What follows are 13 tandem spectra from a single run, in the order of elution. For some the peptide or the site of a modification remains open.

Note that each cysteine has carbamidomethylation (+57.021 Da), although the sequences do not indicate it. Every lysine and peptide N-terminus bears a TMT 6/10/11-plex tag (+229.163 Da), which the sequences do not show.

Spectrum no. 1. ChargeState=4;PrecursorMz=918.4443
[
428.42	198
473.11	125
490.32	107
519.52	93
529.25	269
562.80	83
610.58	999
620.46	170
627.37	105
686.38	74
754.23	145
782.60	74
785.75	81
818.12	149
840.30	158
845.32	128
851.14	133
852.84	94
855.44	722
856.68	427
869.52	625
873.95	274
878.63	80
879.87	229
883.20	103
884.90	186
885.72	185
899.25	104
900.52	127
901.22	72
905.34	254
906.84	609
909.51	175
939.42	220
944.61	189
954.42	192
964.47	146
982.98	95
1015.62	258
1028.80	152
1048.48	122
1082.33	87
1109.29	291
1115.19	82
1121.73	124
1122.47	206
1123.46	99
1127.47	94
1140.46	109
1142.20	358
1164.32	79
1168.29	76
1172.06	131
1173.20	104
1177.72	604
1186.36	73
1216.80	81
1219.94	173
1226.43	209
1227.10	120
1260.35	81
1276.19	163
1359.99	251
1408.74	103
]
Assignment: ARVAEPGAEATSSTGEESGS[Phospho]EHPPAVPMHNK picked at isotope +2
How sure: doubtful, 30%
Also possible: ARVAEPGAEATSSTGEES[Phospho]GSEHPPAVPMHNK picked at isotope +2 - doubtful, 25%; ARVAEPGAEATSS[Phospho]TGEESGSEHPPAVPMHNK picked at isotope +2 - doubtful, 5%; ARVAEPGAEATS[Phospho]STGEESGSEHPPAVPMHNK picked at isotope +2 - doubtful, 5%; something unlisted - doubtful, 35%
Same sequence; the site is what is uncertain.
Peak assignments (best match): 428.42 y(5)(2+); 490.32 y(2); 610.58 y(9)(2+); 627.37 y(3) or b(4); 855.44 y(5); 906.84 y(25)-98(3+); 954.42 y(6); 964.47 b(8)-17; 1122.47 y(8); 1123.46 y(8) M+1; 1408.74 y(25)(2+)

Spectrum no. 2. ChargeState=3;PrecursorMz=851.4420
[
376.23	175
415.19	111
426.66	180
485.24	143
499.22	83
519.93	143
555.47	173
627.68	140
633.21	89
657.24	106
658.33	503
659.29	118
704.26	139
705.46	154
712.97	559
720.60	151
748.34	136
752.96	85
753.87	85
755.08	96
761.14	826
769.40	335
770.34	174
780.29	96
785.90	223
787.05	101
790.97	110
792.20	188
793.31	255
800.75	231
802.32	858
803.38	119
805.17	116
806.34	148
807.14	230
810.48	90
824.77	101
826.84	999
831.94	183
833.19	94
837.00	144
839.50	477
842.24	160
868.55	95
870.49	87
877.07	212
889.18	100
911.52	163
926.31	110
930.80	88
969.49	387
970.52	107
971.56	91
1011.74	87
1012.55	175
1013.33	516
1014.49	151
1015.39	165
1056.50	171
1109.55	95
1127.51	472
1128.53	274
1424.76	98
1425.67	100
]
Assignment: GQPVSTAVSAPNTVSST[Phospho]PGQK picked at isotope +1
How sure: fairly confident, 85%
Also possible: GQPVSTAVSAPNTVSS[Phospho]TPGQK picked at isotope +1 - doubtful, 10%
Same sequence; the site is what is uncertain.
Formula: C100[13C]8H182N27[15N]2O39P
Theoretical neutral mass: 2550.3096 Da
Peak assignments (best match): 376.23 y(1); 415.19 b(2); 555.47 b(10)-18(2+); 658.33 y(4); 659.29 y(4) M+1; 712.97 y(11)(2+); 720.60 b(13)(2+); 748.34 y(12)(2+); 761.14 b(14)-18(2+); 839.50 y(5); 870.49 b(7); 877.07 y(15)(2+); 926.31 y(6); 969.49 b(8); 970.52 b(8) M+1; 1013.33 y(7); 1015.39 b(19)-18(2+); 1056.50 b(9); 1109.55 b(10)-18; 1127.51 b(10); 1128.53 b(10) M+1; 1424.76 y(11); 1425.67 y(11) M+1

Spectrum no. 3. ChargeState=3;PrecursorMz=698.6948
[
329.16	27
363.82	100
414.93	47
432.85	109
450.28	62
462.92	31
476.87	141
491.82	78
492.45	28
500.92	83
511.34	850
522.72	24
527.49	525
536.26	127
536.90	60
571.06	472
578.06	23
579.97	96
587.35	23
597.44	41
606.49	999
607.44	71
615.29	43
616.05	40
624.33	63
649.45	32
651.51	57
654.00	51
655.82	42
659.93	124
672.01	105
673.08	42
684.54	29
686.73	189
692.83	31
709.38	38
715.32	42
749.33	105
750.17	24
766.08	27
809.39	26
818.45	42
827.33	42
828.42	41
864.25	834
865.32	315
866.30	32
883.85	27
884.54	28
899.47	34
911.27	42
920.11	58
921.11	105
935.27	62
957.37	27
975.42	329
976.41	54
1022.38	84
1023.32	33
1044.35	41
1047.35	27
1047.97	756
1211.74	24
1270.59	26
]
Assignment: SIDAVIATASAPPSSS[Phospho]PGR picked at isotope +1
How sure: tentative, 45%
Also possible: SIDAVIATASAPPSS[Phospho]SPGR picked at isotope +1 - doubtful, 15%; SIDAVIATASAPPS[Phospho]SSPGR picked at isotope +1 - doubtful, 10%; something unlisted - doubtful, 30%
Same sequence; the site is what is uncertain.
Peak assignments (best match): 329.16 y(3); 432.85 y(8)(2+); 500.92 b(8)(2+); 511.34 y(10)(2+); 527.49 b(9)-18(2+); 536.26 b(9)(2+); 571.06 b(10)-18(2+); 579.97 b(10)(2+); 606.49 b(11)-18(2+); 615.29 b(11)(2+); 715.32 b(5); 749.33 y(7)-18; 864.25 y(8); 865.32 y(8) M+1; 899.47 b(7); 935.27 y(9); 1022.38 y(10); 1023.32 y(10) M+1

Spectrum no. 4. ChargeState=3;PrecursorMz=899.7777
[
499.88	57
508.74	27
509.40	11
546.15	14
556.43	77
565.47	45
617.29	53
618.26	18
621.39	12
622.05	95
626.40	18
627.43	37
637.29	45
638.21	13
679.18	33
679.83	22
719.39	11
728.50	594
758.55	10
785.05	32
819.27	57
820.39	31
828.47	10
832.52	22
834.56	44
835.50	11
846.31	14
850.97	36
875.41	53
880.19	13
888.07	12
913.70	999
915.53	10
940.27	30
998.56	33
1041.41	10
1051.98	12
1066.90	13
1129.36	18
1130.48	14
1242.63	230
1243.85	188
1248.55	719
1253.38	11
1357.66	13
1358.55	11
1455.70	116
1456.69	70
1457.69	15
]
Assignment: MGQAPSQSLLPPAQDQPRS[Phospho]PVPS
How sure: fairly confident, 85%
Also possible: something unlisted - doubtful, 15%
Formula: C110[13C]4H187N31[15N]O39PS
Theoretical neutral mass: 2696.3196 Da
Peak assignments: 617.29 b(4); 618.26 b(4) M+1; 622.05 b(10)(2+) or y(11)-18(2+); 679.18 y(13)-98(2+); 728.50 y(13)(2+); 785.05 y(14)(2+); 819.27 y(7); 820.39 y(7) M+1; 832.52 y(15)-18(2+); 998.56 b(8)-18; 1242.63 b(10); 1248.55 b(21)(2+); 1357.66 y(13)-98; 1455.70 y(13); 1456.69 y(13) M+1

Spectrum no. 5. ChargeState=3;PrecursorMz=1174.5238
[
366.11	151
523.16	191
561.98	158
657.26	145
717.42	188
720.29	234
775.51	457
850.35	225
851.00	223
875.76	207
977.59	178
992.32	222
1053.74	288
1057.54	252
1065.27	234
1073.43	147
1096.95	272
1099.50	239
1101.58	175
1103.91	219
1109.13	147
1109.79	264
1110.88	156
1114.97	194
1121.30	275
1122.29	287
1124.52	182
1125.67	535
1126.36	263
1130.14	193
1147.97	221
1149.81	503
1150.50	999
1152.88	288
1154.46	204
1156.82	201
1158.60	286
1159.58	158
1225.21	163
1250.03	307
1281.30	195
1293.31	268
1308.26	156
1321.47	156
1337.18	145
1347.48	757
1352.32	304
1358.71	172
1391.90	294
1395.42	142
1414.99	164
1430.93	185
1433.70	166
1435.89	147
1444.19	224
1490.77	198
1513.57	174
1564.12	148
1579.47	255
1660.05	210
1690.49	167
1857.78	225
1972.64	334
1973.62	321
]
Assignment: LWTSASDQQM[Oxidation]TEFSNPS[Phospho]PSTS[Phospho]ISAEGK picked at isotope +1
How sure: doubtful, 20%
Also possible: LWTSASDQQM[Oxidation]TEFSNPSPS[Phospho]TS[Phospho]ISAEGK picked at isotope +1 - doubtful, 10%; LWTSASDQQM[Oxidation]TEFSNPS[Phospho]PST[Phospho]SISAEGK picked at isotope +1 - doubtful, 10%; something unlisted - tentative, 60%
Same sequence; the site is what is uncertain.
Peak assignments (best match): 717.42 b(4); 720.29 y(5); 775.51 y(12)(2+); 875.76 y(14)(2+) or b(6); 977.59 b(15)-18(2+); 1101.58 y(8); 1352.32 b(22)-98(2+); 1435.89 b(23)-18(2+); 1564.12 b(26)-18(2+); 1857.78 b(14)

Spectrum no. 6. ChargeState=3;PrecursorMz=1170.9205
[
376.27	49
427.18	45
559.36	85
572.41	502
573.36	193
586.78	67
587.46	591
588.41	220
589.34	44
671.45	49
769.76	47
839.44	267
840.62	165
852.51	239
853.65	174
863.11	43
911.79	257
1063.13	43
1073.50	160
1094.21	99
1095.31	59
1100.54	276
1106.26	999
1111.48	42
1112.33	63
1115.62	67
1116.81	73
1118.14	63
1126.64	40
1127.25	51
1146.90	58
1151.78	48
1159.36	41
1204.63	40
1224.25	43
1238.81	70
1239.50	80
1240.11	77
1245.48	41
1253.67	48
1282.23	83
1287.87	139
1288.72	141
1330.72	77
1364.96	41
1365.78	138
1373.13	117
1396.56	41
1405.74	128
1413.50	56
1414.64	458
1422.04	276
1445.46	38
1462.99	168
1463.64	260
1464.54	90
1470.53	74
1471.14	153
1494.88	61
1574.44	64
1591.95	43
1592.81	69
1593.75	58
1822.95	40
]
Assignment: KPPAPPS[Phospho]PVQSQS[Phospho]PSTNWS[Phospho]PAVPVK
How sure: tentative, 60%
Also possible: KPPAPPS[Phospho]PVQS[Phospho]QSPSTNWS[Phospho]PAVPVK - doubtful, 15%; KPPAPPSPVQS[Phospho]QS[Phospho]PSTNWS[Phospho]PAVPVK - doubtful, 10%; KPPAPPS[Phospho]PVQSQS[Phospho]PST[Phospho]NWSPAVPVK - doubtful, 5%; something unlisted - doubtful, 10%
Same sequence; the site is what is uncertain.
Peak assignments (best match): 376.27 y(1); 559.36 a(1); 572.41 y(3); 573.36 y(3) M+1; 587.46 b(1); 588.41 b(1) M+1; 671.45 y(4); 839.44 y(6); 840.62 y(6) M+1; 852.51 b(4); 911.79 b(13)-98(2+); 1094.21 b(16)-18(2+); 1100.54 y(18)-98(2+); 1111.48 b(17)-98(2+); 1115.62 b(7)-98; 1287.87 b(19)-98(2+); 1288.72 y(9)-18; 1365.78 y(22)(2+); 1414.64 y(23)(2+); 1462.99 y(24)(2+); 1494.88 y(11); 1591.95 y(12)

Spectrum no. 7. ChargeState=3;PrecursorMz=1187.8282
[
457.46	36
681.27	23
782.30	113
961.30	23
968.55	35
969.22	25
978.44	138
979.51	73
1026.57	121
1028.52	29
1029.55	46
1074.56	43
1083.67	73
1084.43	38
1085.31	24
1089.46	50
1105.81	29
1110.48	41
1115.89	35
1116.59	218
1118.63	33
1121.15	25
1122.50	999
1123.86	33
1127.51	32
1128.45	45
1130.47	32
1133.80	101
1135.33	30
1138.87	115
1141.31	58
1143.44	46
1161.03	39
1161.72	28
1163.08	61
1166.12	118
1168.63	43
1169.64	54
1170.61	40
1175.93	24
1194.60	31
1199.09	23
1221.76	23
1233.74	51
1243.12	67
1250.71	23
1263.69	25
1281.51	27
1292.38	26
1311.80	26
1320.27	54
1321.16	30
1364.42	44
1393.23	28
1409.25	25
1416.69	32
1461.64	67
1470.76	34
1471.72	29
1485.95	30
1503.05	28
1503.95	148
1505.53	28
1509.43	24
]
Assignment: SGVS[Phospho]S[Phospho]DNEDDDDEEDGN[Deamidated]YLHPSLFASK
How sure: doubtful, 25%
Also possible: SGVS[Phospho]S[Phospho]DNEDDDDEEDGNYLHPSLFASK picked at isotope +1 - doubtful, 15%; S[Phospho]GVS[Phospho]SDNEDDDDEEDGNYLHPSLFASK picked at isotope +1 - doubtful, 15%; S[Phospho]GVSS[Phospho]DNEDDDDEEDGNYLHPSLFASK picked at isotope +1 - doubtful, 10%; something unlisted - doubtful, 35%
Peak assignments (best match): 681.27 y(4); 782.30 y(12)(2+); 978.44 y(7); 1026.57 y(16)(2+); 1028.52 b(16)(2+); 1118.63 b(18)-98(2+); 1199.09 y(19)(2+); 1263.69 y(20)(2+); 1461.64 y(23)(2+)

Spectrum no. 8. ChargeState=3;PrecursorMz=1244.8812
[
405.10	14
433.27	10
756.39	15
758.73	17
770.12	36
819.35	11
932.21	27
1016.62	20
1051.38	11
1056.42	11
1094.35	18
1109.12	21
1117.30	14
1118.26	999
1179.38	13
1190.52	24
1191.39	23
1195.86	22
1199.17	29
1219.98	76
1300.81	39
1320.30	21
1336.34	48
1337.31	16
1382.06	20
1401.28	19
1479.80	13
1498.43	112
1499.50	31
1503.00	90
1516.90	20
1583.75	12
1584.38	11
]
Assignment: ESDDALTVNEETSEENNQM[Oxidation]EESDVSQAEK picked at isotope +1
How sure: doubtful, 20%
Also possible: ESDDALTVN[Deamidated]EETSEENNQM[Oxidation]EESDVSQAEK - doubtful, 15%; ESDDALTVNEETSEENNQM[Oxidation]EESDVSQ[Deamidated]AEK - doubtful, 10%; ESDDALTVNEETSEEN[Deamidated]NQM[Oxidation]EESDVSQAEK - doubtful, 5%; something unlisted - tentative, 50%
Deamidation and a 13C precursor both add about 1 Da.
Peak assignments (best match): 1109.12 b(18)-18(2+); 1118.26 b(18)(2+)

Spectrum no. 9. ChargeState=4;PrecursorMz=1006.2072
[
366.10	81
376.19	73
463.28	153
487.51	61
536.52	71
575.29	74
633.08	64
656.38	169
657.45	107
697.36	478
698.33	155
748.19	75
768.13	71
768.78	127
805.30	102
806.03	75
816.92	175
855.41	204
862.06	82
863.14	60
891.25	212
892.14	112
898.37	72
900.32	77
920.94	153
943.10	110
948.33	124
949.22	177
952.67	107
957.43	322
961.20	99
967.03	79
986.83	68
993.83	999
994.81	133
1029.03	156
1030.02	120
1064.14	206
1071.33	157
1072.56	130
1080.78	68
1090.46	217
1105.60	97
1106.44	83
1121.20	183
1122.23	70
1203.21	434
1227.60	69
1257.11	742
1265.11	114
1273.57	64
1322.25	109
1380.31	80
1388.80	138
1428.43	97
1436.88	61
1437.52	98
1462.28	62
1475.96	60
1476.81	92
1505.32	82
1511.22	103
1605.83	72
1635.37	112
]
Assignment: KS[Phospho]PYGPPPTGLFDDDDGDDDDDFFSAPHSK
How sure: fairly confident, 95%
Formula: C167[13C]12H257N37[15N]3O63P
Theoretical neutral mass: 4020.8187 Da
Peak assignments: 376.19 y(1); 463.28 y(2); 487.51 b(5)-98(2+); 575.29 y(8)(2+); 656.38 b(2)-98; 697.36 y(4); 698.33 y(4) M+1; 805.30 y(12)(2+); 855.41 y(6); 891.25 b(12)(2+) or y(14)(2+); 949.22 y(15)(2+); 957.43 b(14)-98(2+); 1064.14 y(17)(2+); 1071.33 b(5); 1090.46 y(28)(3+); 1121.20 b(16)(2+); 1273.57 b(20)-98(2+); 1322.25 b(20)(2+); 1437.52 b(22)(2+); 1475.96 y(25)(2+); 1605.83 a(11)

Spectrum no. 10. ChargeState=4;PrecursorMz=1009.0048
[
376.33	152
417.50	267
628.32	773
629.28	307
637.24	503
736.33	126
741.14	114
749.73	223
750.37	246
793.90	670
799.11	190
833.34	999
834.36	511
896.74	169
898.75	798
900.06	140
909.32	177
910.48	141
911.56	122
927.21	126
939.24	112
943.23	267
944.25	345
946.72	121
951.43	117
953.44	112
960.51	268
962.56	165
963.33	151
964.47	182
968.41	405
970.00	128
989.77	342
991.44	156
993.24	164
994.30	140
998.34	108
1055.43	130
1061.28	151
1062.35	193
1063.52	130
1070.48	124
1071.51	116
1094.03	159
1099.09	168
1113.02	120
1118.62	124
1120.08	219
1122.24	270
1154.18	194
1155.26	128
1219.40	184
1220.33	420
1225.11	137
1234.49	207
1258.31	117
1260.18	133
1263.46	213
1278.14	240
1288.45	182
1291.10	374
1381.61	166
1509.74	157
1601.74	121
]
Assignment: AMPVPTTPEFQS[Phospho]PVTTDQPISPEPITQPSCIK picked at isotope +1
How sure: tentative, 50%
Also possible: AMPVPT[Phospho]TPEFQSPVTTDQPISPEPITQ[Deamidated]PSCIK - doubtful, 20%; AMPVPTT[Phospho]PEFQSPVTTDQPISPEPITQPSCIK picked at isotope +1 - doubtful, 5%; something unlisted - doubtful, 25%
Peak assignments (best match): 376.33 y(1); 628.32 b(4); 629.28 b(4) M+1; 637.24 y(9)(2+); 736.33 y(4); 833.34 y(5); 834.36 y(5) M+1; 898.75 y(14)(2+); 909.32 b(7)-18; 927.21 b(7); 962.56 y(15)(2+); 1055.43 b(17)(2+); 1062.35 y(7); 1063.52 y(7) M+1; 1070.48 y(17)(2+) or b(18)-98(2+); 1118.62 b(19)-98(2+); 1219.40 y(20)(2+)

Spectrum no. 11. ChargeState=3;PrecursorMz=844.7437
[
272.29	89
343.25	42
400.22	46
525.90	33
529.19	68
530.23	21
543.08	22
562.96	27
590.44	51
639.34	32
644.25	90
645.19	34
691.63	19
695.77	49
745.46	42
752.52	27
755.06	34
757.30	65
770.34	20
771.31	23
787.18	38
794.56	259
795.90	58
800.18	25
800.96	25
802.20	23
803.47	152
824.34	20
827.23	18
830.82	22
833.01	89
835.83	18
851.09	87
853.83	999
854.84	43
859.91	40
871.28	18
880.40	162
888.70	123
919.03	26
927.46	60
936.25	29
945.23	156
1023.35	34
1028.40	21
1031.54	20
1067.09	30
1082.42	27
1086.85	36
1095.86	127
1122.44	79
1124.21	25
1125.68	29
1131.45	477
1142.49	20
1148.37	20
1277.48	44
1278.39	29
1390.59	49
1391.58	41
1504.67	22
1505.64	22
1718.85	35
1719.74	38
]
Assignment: TLNFS[Phospho]FEELNTLGLDEGAPR
How sure: leaning, 80%
Also possible: T[Phospho]LNFSFEELNTLGLDEGAPR - doubtful, 20%
Same sequence; the site is what is uncertain.
Peak assignments (best match): 272.29 y(2); 343.25 y(3); 400.22 y(4); 529.19 y(5); 644.25 y(6); 645.19 y(6) M+1; 794.56 b(11)-18(2+); 803.47 b(11)(2+); 830.82 y(15)(2+); 851.09 b(12)-18(2+); 859.91 b(12)(2+); 888.70 b(13)(2+); 927.46 y(9); 945.23 b(14)(2+); 1028.40 y(10); 1067.09 b(16)(2+); 1095.86 b(17)(2+); 1131.45 b(18)(2+) or b(7)-17; 1142.49 y(11); 1148.37 b(7); 1277.48 b(8); 1278.39 b(8) M+1; 1390.59 b(9); 1391.58 b(9) M+1; 1504.67 b(10); 1505.64 b(10) M+1; 1718.85 b(12); 1719.74 b(12) M+1

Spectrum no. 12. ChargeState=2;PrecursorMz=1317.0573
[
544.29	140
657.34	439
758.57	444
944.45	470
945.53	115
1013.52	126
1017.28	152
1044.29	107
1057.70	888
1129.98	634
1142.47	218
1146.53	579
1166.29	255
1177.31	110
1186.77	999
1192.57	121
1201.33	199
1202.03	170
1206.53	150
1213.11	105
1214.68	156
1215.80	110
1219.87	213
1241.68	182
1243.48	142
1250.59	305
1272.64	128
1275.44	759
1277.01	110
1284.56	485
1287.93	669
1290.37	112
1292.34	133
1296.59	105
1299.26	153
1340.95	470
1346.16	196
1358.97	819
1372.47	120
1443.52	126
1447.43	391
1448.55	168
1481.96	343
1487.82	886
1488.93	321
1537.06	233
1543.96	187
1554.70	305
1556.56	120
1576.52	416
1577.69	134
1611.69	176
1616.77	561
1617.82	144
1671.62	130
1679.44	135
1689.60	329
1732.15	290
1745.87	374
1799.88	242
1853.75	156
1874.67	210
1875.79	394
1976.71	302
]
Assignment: QWLTWLETAEEEES[Phospho]EEEAD
How sure: confident, 99%
Formula: C108[13C]4H163N23[15N]O47P
Theoretical neutral mass: 2632.0945 Da
Peak assignments: 544.29 b(2); 657.34 b(3); 758.57 b(4); 944.45 b(5); 945.53 b(5) M+1; 1017.28 y(8); 1057.70 b(6); 1146.53 y(9); 1177.31 y(10)-98; 1186.77 b(7); 1275.44 y(10); 1287.93 b(8); 1358.97 b(9); 1447.43 y(12); 1448.55 y(12) M+1; 1487.82 b(10); 1488.93 b(10) M+1; 1576.52 y(13); 1577.69 y(13) M+1; 1616.77 b(11); 1617.82 b(11) M+1; 1671.62 y(14)-18; 1689.60 y(14); 1745.87 b(12); 1875.79 y(15); 1976.71 y(16)

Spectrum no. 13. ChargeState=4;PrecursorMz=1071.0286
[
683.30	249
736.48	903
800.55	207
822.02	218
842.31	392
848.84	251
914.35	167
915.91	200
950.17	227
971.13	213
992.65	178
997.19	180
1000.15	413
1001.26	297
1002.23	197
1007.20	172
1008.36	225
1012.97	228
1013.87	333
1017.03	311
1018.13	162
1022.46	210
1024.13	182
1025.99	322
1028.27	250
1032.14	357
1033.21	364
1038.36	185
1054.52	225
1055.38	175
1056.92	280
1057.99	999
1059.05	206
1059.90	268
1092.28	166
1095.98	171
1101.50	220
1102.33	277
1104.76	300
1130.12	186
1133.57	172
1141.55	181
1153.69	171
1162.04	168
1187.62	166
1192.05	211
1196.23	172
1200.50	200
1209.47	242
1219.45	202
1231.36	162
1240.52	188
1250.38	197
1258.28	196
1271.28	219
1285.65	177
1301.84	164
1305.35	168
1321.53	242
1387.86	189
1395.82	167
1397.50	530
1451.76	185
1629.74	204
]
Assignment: no reliable match

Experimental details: The sample under study is from Homo sapiens. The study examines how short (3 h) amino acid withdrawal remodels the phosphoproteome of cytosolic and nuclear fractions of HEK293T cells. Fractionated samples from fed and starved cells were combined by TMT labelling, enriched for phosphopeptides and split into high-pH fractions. Conditions of this sample: strain: HEK293T; material: cells; extract: phosphopeptide enrichment (Fe-NTA); fraction: 6. Digestion: trypsin. Peptides were fragmented with CID and the spectra were recorded on Orbitrap Fusion Lumos. Fragment masses are of low resolution, good to about 0.5 m/z.